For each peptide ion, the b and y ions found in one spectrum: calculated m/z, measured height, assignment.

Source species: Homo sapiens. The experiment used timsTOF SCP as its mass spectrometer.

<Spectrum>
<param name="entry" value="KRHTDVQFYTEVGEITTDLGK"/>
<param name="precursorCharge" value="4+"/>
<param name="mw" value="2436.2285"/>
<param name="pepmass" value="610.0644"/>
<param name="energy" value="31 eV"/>
<mz_array>374.216 432.245 433.236 506.770 533.293 581.304 588.301 634.341 638.337 638.825 703.347 747.425 752.881 845.913 865.464 902.455 933.489 1077.023</mz_array>
<intensity_array>760 1000 808 959 473 767 774 240 384 562 877 343 644 651 75 856 144 62</intensity_array>
<label>"y7²⁺" "y4" "b7²⁺" "b8²⁺" "y5" "y11²⁺" "b9²⁺" "y6" "b5" "b10²⁺" "b11²⁺" "y7" "b12²⁺" "b14²⁺" "b7" "b15²⁺" "y9" "y19²⁺"</label>
</Spectrum>

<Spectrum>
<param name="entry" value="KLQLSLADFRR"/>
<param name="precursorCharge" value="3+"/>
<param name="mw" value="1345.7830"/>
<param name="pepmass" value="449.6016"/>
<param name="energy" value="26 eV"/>
<mz_array>239.648 297.161 389.222 432.738 478.288 483.329 489.280 553.309 570.361 586.843 593.315 609.851 664.353 683.445 777.437 864.469 869.509 977.553 1105.611</mz_array>
<intensity_array>419 442 433 308 195 183 392 1000 349 337 349 442 58 73 218 238 180 76 308</intensity_array>
<label>"y3²⁺" "y4²⁺" "y6²⁺" "y7²⁺" "y3" "b4" "y8²⁺" "y9²⁺" "b5" "b10²⁺" "y4" "y10²⁺" "y5" "b6" "y6" "y7" "b8" "y8" "y9"</label>
</Spectrum>

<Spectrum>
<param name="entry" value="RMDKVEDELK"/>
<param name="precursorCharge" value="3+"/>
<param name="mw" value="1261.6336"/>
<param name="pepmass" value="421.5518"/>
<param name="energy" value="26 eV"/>
<mz_array>260.197 288.149 315.673 380.195 389.239 403.176 430.740 437.708 502.229 504.266 531.271 558.771 630.339 633.309 732.377 759.382 874.409 1003.451</mz_array>
<intensity_array>211 218 227 390 272 1000 224 610 229 329 664 274 133 401 216 224 214 177</intensity_array>
<label>"y2" "b2" "b5²⁺" "b6²⁺" "y3" "b3" "y7²⁺" "b7²⁺" "b8²⁺" "y4" "b4" "b9²⁺" "b5" "y5" "y6" "b6" "b7" "b8"</label>
</Spectrum>

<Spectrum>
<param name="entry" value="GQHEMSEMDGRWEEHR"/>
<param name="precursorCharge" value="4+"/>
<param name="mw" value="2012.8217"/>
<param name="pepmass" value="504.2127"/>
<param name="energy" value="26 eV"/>
<mz_array>312.178 323.146 441.220 452.189 485.236 542.750 570.263 583.229 608.270 670.261 672.791 716.307 756.342 781.827 799.304</mz_array>
<intensity_array>169 292 276 285 681 1000 288 316 669 255 537 328 150 86 31</intensity_array>
<label>"y2" "b3" "y3" "b4" "y7²⁺" "y8²⁺" "y4" "b5" "y9²⁺" "b6" "y10²⁺" "y11²⁺" "y5" "y12²⁺" "b7"</label>
</Spectrum>

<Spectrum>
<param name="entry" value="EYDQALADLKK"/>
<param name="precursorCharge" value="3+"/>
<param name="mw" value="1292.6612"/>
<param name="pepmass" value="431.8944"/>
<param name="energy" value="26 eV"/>
<mz_array>275.208 293.113 379.742 388.292 408.140 501.285 503.319 536.199 574.356 607.236 687.440 758.477</mz_array>
<intensity_array>33 216 456 397 262 1000 570 252 351 167 469 118</intensity_array>
<label>"y2" "b2" "y7²⁺" "y3" "b3" "y9²⁺" "y4" "b4" "y5" "b5" "y6" "y7"</label>
</Spectrum>

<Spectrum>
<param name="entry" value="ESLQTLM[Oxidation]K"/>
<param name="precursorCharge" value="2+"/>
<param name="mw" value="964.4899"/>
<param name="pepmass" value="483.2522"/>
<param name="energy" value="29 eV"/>
<mz_array>294.148 407.232 508.280 636.339 672.356 836.455</mz_array>
<intensity_array>881 1000 614 782 475 436</intensity_array>
<label>"y2" "y3" "y4" "y5" "b6" "y7"</label>
</Spectrum>